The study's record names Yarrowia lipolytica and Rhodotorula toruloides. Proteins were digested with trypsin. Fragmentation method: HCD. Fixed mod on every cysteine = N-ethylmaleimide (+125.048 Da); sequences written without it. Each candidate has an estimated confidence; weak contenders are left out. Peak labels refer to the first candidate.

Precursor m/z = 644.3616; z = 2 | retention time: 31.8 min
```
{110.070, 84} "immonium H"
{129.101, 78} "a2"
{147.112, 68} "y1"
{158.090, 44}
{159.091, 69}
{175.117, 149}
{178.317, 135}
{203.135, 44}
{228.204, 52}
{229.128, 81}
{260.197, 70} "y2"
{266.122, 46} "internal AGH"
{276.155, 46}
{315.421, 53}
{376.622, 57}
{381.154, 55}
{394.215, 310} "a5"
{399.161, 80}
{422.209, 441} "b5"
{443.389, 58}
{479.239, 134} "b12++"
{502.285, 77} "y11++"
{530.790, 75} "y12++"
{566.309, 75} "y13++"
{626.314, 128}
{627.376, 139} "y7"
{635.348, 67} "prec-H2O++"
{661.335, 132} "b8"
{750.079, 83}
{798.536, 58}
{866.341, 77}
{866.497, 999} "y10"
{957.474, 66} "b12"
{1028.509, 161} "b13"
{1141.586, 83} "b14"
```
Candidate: GVAGHPAAPGAAALK
Confidence: 0.99
Runners-up: none in contention
PTMs: none; Calculated monoisotopic mass: 1286.7095 Da; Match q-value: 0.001; Termini: one end was not made by the enzyme; Stretches of unproven order: G1-V2, P6-A8, P9-A12